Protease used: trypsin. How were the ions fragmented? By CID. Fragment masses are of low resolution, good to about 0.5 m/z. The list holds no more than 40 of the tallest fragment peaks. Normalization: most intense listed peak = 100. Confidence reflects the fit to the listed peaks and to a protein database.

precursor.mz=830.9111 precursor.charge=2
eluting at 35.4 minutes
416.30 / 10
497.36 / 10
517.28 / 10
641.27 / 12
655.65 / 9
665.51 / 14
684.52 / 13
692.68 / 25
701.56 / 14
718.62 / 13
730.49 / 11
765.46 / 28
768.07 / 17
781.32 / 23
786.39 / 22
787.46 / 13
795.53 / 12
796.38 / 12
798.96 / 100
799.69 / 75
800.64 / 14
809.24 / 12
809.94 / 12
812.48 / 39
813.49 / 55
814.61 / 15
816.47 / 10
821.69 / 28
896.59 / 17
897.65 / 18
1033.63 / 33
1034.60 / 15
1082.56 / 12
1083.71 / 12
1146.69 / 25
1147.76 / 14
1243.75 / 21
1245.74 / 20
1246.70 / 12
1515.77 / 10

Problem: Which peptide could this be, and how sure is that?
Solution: {"TTNVVLHDTM[+15.9949]DASLK": "firm, 99%"}

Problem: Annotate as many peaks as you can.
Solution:
416.30	b(4)
497.36	b(5)-H2O
517.28	y(9) 2+
701.56	b(13) 2+
765.46	b(7)
781.32	y(7)
896.59	y(8)
1033.63	y(9)
1034.60	y(9) 13C
1146.69	y(10)
1147.76	y(10) 13C
1243.75	b(11)
1245.74	y(11)
1246.70	y(11) 13C

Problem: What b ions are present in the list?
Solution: b4, b7, b11 and b13.

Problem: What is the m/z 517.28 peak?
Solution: The peak at m/z 517.28 belongs to y(9) 2+, i.e. the last 9 residues (HDTMDASLK), charge 2+.